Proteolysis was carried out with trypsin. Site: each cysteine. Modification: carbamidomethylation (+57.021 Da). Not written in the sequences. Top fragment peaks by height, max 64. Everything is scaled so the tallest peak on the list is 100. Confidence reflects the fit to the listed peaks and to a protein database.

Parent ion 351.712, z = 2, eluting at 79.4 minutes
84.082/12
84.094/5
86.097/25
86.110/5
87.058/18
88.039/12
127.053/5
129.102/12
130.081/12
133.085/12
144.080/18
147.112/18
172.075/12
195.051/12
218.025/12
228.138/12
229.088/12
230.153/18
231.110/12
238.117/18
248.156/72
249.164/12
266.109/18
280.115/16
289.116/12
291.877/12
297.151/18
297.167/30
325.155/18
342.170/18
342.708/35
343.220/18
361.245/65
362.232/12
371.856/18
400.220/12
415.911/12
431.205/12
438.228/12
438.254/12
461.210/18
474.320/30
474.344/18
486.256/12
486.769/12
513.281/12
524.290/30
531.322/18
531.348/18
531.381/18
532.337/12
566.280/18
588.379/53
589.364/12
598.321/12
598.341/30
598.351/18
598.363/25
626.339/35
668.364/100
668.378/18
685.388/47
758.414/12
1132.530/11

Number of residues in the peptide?
7 amino acid residues.

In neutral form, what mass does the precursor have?
Computed: 701.409 Da. Method: (m/z − 1.00728) × 2.

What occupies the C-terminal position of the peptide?
Lysine, written K.

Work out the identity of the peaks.
248.156: y2
361.245: y3
588.379: y6
342.708: precursor-H2O++
474.320: y4
86.097: imm(L/I)
87.058: a1
144.080: a2
147.112: y1
230.153: y2-H2O
325.155: b4-NH3
342.170: b4
343.220: y3-H2O
531.348: y5
84.082: imm(K-NH3)
129.102: y1-H2O
130.081: y1-NH3
172.075: b2
229.088: b3
249.164: y2 13C
438.228: b5-NH3

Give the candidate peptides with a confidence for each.
NGGIITK
Conf.: 99%
Lower-ranked matches: none found

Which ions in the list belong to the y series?
y1, y2, y3, y4, y5 and y6.